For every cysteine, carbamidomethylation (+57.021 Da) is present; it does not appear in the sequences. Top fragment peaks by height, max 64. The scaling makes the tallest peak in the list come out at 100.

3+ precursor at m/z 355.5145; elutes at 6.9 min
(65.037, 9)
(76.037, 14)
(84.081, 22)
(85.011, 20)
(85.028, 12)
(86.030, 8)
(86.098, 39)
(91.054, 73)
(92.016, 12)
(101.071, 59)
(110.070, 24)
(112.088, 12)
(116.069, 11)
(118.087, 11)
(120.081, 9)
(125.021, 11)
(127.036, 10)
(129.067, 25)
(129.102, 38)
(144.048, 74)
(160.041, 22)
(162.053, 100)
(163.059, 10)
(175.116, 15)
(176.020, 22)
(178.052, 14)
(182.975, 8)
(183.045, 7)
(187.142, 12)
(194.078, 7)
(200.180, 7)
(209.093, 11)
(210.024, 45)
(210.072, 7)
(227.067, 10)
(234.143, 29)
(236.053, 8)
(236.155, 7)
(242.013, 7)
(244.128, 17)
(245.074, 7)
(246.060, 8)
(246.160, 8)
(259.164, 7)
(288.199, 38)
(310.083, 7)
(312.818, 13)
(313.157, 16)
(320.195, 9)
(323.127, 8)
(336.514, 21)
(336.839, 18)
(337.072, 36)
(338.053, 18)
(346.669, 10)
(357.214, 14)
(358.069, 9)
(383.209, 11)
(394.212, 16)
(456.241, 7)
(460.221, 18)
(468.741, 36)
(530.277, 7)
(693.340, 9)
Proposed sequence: GADKYFHAR
Confidence: secure, 99%
Competing matches: none found
Modifications: none
Elemental formula: C48H69N15O13
Theoretical neutral mass: 1063.5199 Da
Explained intensity: 20%
Bonds covered: 6 of 8
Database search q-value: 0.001
Measured neutral mass: 1063.522 Da
Stretches of unproven order: G1-A2, D3-K4
Peak annotations: 175.12 [y1 +R], 246.16 [y2 +A], 383.21 [y3 +H], 530.28 [y4 +F], 693.34 [y5 +Y], 468.74 [y7^2+ +DK], 129.07 [b2 +GA], 460.22 [y7-NH3^2+], 101.07 [a2], 84.08 [immonium K-NH3], 110.07 [immonium H], 120.08 [immonium F]

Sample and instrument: The sample was prepared from Capra hircus. The digestion used trypsin.